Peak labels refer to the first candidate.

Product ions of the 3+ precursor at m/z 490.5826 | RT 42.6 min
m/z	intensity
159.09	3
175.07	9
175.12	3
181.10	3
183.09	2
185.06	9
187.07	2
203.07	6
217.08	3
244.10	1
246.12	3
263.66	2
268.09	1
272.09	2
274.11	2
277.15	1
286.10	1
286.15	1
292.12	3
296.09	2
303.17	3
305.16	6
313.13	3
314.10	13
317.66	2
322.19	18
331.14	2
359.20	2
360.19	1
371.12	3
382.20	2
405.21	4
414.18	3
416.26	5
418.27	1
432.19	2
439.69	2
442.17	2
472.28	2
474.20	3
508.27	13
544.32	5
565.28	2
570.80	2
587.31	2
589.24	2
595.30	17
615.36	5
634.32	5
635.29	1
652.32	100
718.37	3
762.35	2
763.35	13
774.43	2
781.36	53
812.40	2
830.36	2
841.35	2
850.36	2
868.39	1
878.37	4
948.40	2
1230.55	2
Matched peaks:
175.12	y1+
303.17	y2+
416.26	y3+
544.32	y4+
615.36	y5+
405.21	b3+
286.15	y2-NH3+
274.11	b2-H2O+
Possible identities:
1) YQIYEGTAQIQR	85%
2) another sequence or form	15%
Calculated mass: 1468.7310 Da
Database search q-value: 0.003
From protein: Medium-chain specific acyl-CoA dehydrogenase, mitochondrial (Acadm, P08503)
Observed mass: 1468.726 Da
Peptide ends: one end was not made by the enzyme
Residues the ladder does not order: Y1-I3, Y4-T7

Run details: Organism: Rattus norvegicus. Sample conditions: strain: Sprague-Dawley; material: liver tissue. Protease used: trypsin. Recorded on impact II.